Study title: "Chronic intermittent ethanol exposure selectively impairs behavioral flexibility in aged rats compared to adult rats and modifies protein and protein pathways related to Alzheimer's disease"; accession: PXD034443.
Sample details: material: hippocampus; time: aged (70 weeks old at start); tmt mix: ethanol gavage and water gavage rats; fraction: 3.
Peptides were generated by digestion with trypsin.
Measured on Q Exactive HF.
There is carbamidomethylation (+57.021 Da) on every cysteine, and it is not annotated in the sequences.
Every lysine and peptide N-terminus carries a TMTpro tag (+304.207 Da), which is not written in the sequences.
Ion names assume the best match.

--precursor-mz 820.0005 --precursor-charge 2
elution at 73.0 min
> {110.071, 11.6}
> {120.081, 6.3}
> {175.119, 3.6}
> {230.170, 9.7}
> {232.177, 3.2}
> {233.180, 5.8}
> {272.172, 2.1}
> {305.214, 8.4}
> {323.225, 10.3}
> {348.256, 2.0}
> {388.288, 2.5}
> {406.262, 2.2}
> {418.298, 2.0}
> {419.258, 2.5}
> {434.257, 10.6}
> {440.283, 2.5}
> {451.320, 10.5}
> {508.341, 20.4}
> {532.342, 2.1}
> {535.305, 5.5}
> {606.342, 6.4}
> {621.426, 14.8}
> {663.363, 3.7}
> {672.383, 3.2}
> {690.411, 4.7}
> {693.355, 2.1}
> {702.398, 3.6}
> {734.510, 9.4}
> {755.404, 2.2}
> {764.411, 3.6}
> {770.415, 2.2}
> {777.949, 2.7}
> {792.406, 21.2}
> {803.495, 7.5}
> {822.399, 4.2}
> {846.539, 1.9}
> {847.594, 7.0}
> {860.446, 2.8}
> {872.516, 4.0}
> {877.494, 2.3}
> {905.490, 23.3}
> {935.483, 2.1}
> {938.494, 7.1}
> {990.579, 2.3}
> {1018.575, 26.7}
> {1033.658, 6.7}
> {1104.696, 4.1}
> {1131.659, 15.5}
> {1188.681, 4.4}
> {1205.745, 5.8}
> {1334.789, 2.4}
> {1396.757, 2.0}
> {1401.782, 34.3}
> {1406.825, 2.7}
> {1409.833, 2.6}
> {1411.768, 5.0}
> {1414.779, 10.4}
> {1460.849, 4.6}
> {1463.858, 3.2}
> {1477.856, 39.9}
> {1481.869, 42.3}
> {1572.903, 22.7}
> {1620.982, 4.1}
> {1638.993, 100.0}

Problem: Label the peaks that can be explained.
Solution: 1638.993 = p | 1018.575 = b(7) | 905.490 = b(6) | 792.406 = b(5) | 508.341 = y(2) | 1131.659 = b(8) | 621.426 = y(3) | 434.257 = b(1) | 451.320 = y(1) | 734.510 = y(4) | 305.214 = cleaved tag | 847.594 = y(5) | 1033.658 = y(7) | 606.342 = b(3) | 1205.745 = y(9) | 535.305 = b(2) | 1188.681 = b(9) | 1104.696 = y(8) | 663.363 = b(4) | 764.411 = a(5) | 990.579 = a(7) | 877.494 = a(6) | 406.262 = a(1)

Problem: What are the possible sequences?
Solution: ETAGELLLGK
Confidence: secure

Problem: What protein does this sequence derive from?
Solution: Lysosomal-trafficking regulator (Lyst, A0A8I6B436), residues 3067 to 3076 (shared; other genes: 2).

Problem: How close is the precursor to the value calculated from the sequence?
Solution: The expected m/z is 819.9997, making the error +0.9 ppm.